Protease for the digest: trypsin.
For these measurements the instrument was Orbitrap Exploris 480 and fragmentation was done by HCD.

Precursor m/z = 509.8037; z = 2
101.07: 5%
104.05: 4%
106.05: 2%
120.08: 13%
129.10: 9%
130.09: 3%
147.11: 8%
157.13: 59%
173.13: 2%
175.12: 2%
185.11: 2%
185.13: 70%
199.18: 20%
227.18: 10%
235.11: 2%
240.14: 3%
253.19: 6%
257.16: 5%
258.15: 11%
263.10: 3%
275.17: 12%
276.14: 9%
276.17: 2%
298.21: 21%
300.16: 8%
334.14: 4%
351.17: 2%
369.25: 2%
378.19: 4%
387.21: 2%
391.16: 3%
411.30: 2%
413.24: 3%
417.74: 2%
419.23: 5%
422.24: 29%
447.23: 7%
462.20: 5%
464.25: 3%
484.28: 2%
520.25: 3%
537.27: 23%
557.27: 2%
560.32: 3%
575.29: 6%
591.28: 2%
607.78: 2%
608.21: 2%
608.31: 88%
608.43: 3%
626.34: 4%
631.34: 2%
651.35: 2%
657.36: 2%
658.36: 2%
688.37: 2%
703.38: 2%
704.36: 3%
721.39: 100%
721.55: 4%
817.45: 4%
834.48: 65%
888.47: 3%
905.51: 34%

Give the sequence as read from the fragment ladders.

A neutral mass of 1017.593 Da follows from the precursor at m/z 509.8037 with charge 2+.

From a start of water plus a proton (19.018), the y ions read from the C-terminal end:
y1 147.11: +128.09 = K
y2 275.17: +128.06 = Q
y3 422.24: +147.07 = F
y4 537.27: +115.03 = D
y5 608.31: +71.04 = A
y6 721.39: +113.08 = L/I
y7 834.48: +113.09 = L/I
y8 905.51: +71.03 = A
Step from the final y ion to the whole peptide (MH+): 113.09 = L/I

b-ion ladder, read starting at the N-terminus, from a single proton (1.007):
b2 185.13: +184.12 = a gap that could be A + L/I
b3 298.21: +113.08 = L/I
b4 411.30: +113.09 = L/I

So the match is LAILADFQK, and its mass works out to 1017.586 Da. The ladders do not distinguish L from I.

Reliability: 0.99
Assignments:
101.07	imm(Q)
120.08	imm(F)
129.10	y1-H2O+
130.09	y1-NH3+
147.11	y1+
157.13	a2+
185.13	b2+
199.18	IL-CO internal
227.18	IL internal
235.11	DF-CO internal
257.16	y2-H2O+
258.15	y2-NH3+
263.10	DF internal
275.17	y2+
276.14	FQ internal
298.21	b3+
300.16	LAD internal
334.14	ADF internal
391.16	DFQ internal
411.30	b4+
413.24	ILAD internal
417.74	y7++
422.24	y3+
447.23	LADF internal
462.20	ADFQ internal
520.25	y4-NH3+
537.27	y4+
591.28	y5-NH3+
608.31	y5+
703.38	y6-H2O+
704.36	y6-NH3+
721.39	y6+
817.45	y7-NH3+
834.48	y7+
905.51	y8+